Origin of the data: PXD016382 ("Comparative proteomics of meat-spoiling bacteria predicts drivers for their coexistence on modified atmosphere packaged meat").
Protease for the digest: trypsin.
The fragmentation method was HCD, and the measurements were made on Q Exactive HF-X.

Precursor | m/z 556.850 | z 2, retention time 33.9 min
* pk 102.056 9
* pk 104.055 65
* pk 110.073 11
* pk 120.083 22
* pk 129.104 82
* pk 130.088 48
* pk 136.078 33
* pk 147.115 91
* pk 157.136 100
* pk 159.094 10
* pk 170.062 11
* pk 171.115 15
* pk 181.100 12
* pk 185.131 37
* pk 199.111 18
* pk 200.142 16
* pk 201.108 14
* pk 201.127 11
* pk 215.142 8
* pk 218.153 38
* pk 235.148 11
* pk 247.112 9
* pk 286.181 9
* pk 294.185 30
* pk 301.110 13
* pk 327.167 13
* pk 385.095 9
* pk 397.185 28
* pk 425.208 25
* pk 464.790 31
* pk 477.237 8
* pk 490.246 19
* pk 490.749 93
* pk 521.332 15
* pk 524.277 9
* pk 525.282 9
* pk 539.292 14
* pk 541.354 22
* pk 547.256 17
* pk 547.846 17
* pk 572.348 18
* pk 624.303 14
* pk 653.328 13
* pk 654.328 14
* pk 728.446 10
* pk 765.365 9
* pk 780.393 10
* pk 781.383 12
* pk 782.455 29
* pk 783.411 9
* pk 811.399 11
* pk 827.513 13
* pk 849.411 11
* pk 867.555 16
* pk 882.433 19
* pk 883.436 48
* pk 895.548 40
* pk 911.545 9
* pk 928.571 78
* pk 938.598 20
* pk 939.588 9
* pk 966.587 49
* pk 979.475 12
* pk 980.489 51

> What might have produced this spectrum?
AITVRPGSLAK
Probability correct: 0.99

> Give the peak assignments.
y1-H2O at 129.104 | y1-NH3 at 130.088 | y1 at 147.115 | a2 at 157.136 | b2 at 185.131 | y2-H2O at 200.142 | y2-NH3 at 201.127 | internal IT at 215.142 | y2 at 218.153 | b3 at 286.181 | y9 2+ at 464.790 | y10 2+ at 521.332 | b5 at 541.354 | precursor-H2O 2+ at 547.846 | y6 at 572.348 | y7 at 728.446 | a9 at 867.555 | b9 at 895.548 | y9-NH3 at 911.545 | y9 at 928.571 | a10 at 938.598 | b10 at 966.587
Apparently also in the isolation window: MPTQETEFK, 2+, precursor 555.77. Ions: y2 at 294.185 | y4 at 524.277 | y5 at 653.328 | y6 at 781.383 | y7 at 882.433